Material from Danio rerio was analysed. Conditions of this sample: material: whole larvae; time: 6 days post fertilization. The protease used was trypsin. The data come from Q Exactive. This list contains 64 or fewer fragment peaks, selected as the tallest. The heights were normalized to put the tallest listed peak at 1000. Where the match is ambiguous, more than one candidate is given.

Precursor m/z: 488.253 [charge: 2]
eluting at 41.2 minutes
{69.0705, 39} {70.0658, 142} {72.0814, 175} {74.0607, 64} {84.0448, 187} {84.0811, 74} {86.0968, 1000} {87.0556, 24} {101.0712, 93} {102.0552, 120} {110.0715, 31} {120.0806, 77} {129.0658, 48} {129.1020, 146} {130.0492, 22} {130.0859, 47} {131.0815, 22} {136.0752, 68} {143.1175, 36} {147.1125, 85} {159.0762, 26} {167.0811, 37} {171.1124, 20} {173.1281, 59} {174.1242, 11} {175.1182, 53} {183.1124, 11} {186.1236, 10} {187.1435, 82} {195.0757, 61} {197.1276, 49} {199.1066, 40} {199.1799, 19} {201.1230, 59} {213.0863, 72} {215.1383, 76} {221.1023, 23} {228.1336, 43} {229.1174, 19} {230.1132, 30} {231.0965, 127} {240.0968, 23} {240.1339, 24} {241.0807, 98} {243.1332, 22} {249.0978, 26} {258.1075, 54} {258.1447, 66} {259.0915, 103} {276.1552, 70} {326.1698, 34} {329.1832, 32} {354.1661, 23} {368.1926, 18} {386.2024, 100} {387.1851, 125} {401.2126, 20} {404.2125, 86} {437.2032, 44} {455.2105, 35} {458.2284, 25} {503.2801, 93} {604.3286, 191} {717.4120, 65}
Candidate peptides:
- EEITVQEK: 99%
Modified residues: none | Matched intensity: 77% | Cleavages seen: 6 of 7 | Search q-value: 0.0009 | Protein's organism: Danio rerio | Neutral mass: 974.491 Da | Order not shown by the fragments: none
Peaks accounted for: 72.0814 (imm. V), 74.0607 (imm. T), 84.0448 (imm. E-H2O), 84.0811 (imm. K-NH3), 86.0968 (imm. L/I), 101.0712 (imm. Q), 102.0552 (a_1), 129.1020 (y_1-H2O), 130.0859 (y_1-NH3), 147.1125 (y_1), 173.1281 (TV-CO internal), 183.1124 (TV-H2O internal), 187.1435 (IT-CO internal), 197.1276 (IT-H2O internal), 201.1230 (TV internal), 215.1383 (IT internal), 228.1336 (VQ internal), 230.1132 (QE-CO internal), 231.0965 (a_2), 240.0968 (QE-H2O internal), 241.0807 (b_2-H2O), 243.1332 (EI internal), 258.1075 (QE internal), 258.1447 (y_2-H2O), 259.0915 (b_2), 276.1552 (y_2), 329.1832 (TVQ internal), 354.1661 (b_3-H2O), 386.2024 (y_3-H2O), 387.1851 (y_3-NH3), 404.2125 (y_3), 455.2105 (b_4-H2O), 503.2801 (y_4), 604.3286 (y_5), 717.4120 (y_6)